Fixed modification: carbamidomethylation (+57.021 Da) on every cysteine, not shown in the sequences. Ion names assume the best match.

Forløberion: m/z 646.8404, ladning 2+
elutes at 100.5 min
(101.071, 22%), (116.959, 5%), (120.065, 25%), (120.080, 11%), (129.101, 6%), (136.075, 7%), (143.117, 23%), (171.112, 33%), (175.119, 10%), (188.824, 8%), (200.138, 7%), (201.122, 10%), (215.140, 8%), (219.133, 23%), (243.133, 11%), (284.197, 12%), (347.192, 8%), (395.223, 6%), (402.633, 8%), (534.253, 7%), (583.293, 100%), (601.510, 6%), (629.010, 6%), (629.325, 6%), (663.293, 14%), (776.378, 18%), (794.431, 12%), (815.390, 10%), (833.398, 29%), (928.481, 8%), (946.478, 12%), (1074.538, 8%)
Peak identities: 120.065 (y1), 219.133 (y2), 347.192 (y3), 171.112 (b2), 284.197 (b3), 776.378 (b7), 833.398 (b8), 946.478 (b9), 1074.538 (b10), 201.122 (y2-H2O), 395.223 (b4-H2O), 815.390 (b8-H2O), 928.481 (b9-H2O), 143.117 (a2), 215.140 (internal LE-CO), 243.133 (internal LE), 101.071 (imm Q), 120.080 (imm F)
Best hit: AVLETDFGLQVT
Certainty: firm
Chemical formula: C58H93N13O20; Precursor error: +0.2 ppm; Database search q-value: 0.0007; Source protein: Mucin-2 (Fcgbp, E9Q9C6); Precursor neutral mass: 1291.666 Da; Peptide ends: one end was not made by the enzyme; Order not fixed by the main ion series: A1-V2, E4-F7

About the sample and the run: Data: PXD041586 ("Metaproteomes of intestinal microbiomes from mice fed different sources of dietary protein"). Conditions of this sample: strain: C57BL/6J; material: feces; treatment: 20% casein protein diet. Peptides were produced with trypsin as the protease. The instrument was Q Exactive HF, and the fragmentation method was HCD.